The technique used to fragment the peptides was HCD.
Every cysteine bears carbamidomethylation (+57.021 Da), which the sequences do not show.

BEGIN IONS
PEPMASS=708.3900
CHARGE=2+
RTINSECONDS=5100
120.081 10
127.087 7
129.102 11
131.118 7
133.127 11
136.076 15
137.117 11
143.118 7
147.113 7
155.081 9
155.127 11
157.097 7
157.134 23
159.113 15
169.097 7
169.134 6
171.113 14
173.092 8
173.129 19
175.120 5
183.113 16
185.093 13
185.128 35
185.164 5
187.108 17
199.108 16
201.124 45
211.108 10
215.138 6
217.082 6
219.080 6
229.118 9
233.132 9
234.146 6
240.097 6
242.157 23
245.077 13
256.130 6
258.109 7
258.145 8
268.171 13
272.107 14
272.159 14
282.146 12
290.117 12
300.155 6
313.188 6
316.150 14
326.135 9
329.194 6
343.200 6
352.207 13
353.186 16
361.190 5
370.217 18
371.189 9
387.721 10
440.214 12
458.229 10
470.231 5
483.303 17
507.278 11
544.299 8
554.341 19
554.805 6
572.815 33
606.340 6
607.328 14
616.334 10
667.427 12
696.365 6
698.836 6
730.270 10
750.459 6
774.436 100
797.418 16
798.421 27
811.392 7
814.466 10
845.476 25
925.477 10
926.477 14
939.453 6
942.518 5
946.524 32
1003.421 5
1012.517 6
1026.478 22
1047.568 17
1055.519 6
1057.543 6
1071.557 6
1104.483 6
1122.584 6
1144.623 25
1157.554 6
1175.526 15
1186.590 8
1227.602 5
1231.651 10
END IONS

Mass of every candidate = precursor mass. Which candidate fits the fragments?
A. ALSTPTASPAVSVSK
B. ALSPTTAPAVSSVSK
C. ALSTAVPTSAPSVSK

Answer B: ALSPTTAPAVSSVSK. b and y ions with a match: 12 for A, 15 for B and 8 for C.

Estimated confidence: 99%
Ion assignments:
* 129.10 = y1-H2O
* 147.11 = y1
* 157.13 = a2
* 185.13 = b2
* 234.15 = y2
* 258.15 = int. AVS
* 272.16 = b3
* 282.15 = int. PTT-H2O
* 300.16 = int. PTT
* 387.72 = y8 2+
* 507.28 = y5
* 572.82 = y12 2+
* 606.34 = y6
* 607.33 = y13-H2O 2+
* 616.33 = y13 2+
* 774.44 = y8
* 845.48 = y9
* 946.52 = y10
* 1047.57 = y11
* 1144.62 = y12
* 1231.65 = y13